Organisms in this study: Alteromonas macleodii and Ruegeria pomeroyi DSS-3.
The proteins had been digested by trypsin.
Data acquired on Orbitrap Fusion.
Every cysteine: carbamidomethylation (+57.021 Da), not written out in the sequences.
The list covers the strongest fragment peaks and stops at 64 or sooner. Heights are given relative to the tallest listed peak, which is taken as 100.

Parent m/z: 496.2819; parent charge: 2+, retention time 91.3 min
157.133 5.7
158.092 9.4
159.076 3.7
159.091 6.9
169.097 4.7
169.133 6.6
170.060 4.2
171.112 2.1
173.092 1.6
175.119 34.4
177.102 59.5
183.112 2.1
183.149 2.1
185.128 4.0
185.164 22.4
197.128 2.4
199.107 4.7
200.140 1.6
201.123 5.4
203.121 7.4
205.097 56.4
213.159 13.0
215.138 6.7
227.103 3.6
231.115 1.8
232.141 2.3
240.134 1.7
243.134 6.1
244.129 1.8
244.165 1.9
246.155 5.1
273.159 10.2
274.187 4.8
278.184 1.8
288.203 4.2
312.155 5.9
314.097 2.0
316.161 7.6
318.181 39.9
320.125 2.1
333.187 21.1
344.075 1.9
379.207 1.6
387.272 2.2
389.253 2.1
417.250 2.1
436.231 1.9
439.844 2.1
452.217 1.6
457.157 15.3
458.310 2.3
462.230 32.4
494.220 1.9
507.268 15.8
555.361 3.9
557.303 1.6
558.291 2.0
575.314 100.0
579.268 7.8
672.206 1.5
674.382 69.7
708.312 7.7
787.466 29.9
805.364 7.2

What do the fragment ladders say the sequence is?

Precursor m/z 496.2819 at 2+ works out to 990.549 Da neutral mass.

y series read C-terminus first; origin at water plus a proton (19.018):
y1 175.119: +156.101 = R
y2 246.155: +71.036 = A
y3 333.187: +87.032 = S
y4 462.230: +129.043 = E
y5 575.314: +113.084 = L/I
y6 674.382: +99.068 = V
y7 787.466: +113.084 = L/I
Delta mass, final y ion to intact peptide (MH+): 204.09 = possibly F + G

b-ion series, N-terminus onward, starting at 1.007 (a proton):
b2 205.097: +204.090 = possibly F + G
b3 318.181: +113.084 = L/I
b4 417.250: +99.069 = V

Combined: [204.090]LVLESAR. These steps give only the mass of each gap. Leu and Ile weigh the same, so both are written L.

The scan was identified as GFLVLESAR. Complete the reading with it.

204.090 = GF (calculated 204.090)
Whole peptide: calculated 990.550 Da, measured 990.549.

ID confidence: confident
Peaks accounted for: 158.09 is y1-NH3; 159.08 is internal-SA; 175.12 is y1; 177.10 is a2; 185.16 is internal-LV-CO; 205.10 is b2; 213.16 is internal-LV; 215.14 is internal-LE-CO; 243.13 is internal-LE; 246.16 is y2; 316.16 is y3-NH3; 318.18 is b3; 333.19 is y3; 389.25 is a4; 417.25 is b4; 462.23 is y4; 557.30 is y5-H2O; 558.29 is y5-NH3; 575.31 is y5; 674.38 is y6; 787.47 is y7